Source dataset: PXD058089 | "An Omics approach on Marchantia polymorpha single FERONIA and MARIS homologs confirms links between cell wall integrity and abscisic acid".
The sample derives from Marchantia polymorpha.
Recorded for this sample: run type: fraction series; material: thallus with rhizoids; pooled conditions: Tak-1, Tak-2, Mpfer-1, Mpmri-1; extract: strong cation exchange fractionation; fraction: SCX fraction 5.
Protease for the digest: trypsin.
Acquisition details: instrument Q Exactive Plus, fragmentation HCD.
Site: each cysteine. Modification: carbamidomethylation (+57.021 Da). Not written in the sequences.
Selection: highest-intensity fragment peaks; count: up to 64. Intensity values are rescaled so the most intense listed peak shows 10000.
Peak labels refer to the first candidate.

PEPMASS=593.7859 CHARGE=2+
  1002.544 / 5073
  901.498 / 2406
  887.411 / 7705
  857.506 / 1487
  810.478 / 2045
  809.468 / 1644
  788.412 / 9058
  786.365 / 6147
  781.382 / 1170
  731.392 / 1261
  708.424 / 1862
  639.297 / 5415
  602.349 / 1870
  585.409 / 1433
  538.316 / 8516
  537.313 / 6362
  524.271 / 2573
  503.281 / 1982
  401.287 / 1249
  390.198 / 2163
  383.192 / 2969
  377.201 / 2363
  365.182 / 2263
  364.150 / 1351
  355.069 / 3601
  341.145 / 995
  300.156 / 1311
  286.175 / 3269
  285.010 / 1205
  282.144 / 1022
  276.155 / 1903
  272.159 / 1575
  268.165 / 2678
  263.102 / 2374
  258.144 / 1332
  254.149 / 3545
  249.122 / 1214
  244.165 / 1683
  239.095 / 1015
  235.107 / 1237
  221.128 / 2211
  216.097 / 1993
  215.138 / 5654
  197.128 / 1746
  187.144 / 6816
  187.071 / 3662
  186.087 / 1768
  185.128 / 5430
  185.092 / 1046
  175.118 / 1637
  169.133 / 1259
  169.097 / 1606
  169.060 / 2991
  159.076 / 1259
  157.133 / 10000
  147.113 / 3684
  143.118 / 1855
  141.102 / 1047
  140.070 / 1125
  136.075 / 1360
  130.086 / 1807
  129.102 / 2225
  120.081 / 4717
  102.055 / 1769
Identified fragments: y1 (147.113); y2 (276.155); y3 (377.201); y4 (524.271); y5 (639.297); y6 (786.365); y7 (887.411); b2 (187.071); b3 (300.156); y1-18 (129.102); y1-17 (130.086); y2-18 (258.144); b2-18 (169.060); b3-18 (282.144); b4-18 (383.192); a1 (102.055); a2 (159.076); a3 (272.159); TFD internal (364.150); imm F (120.081)
Best hit: EGITFDFTEK 99%
Formula: C54H79N11O19 | Error: +1.6 ppm | Bonds covered: 8 of 9
Another precursor seems to contribute: AITLGEVLNEK (2+, m/z 593.84): b2 (185.128); b3 (286.175); y3 (390.198); y4 (503.281); y5 (602.349); y6 (731.392); y7 (788.412); y8 (901.498); y9 (1002.544)